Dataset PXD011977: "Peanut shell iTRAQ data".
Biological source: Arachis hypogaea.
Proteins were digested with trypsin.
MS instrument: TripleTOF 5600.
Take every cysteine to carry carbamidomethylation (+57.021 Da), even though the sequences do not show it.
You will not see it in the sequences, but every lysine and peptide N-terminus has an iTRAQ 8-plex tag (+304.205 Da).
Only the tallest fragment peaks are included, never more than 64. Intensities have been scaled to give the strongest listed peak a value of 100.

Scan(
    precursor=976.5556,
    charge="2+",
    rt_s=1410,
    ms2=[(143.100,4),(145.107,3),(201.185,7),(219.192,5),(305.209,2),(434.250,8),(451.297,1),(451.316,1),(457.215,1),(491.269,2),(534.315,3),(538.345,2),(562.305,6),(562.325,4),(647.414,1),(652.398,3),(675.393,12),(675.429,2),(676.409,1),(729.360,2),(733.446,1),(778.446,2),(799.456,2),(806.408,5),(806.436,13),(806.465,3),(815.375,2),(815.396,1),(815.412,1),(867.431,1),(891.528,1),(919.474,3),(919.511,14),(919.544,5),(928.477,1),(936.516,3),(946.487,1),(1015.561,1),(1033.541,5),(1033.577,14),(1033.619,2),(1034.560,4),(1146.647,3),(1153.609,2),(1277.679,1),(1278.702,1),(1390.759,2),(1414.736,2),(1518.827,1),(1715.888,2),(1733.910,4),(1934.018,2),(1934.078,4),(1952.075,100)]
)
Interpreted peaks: y1 +K 451.316, y2 +S 538.345, y3 +N 652.398, y4 +F 799.456, y5 +H 936.516, y6 +P 1033.577, y7 +L 1146.647, y8 +M 1277.679, y9 +L 1390.759, y11 +GA 1518.827, b1 +E 434.250, b2 +G 491.269, b3 +A 562.305, b4 +L 675.393, b5 +M 806.436, b6 +L 919.511, b8 +PH 1153.609, b10 +FN 1414.736, y5-17 919.474, y6-18 1015.561, a3 534.315, parent 1952.075, whole tag 305.209
Rank 1: EGALMLPHFNSK, probability 0.99
Monoisotopic mass: 1951.0811 Da; Intensity explained: 71%; Bond coverage: 11 of 11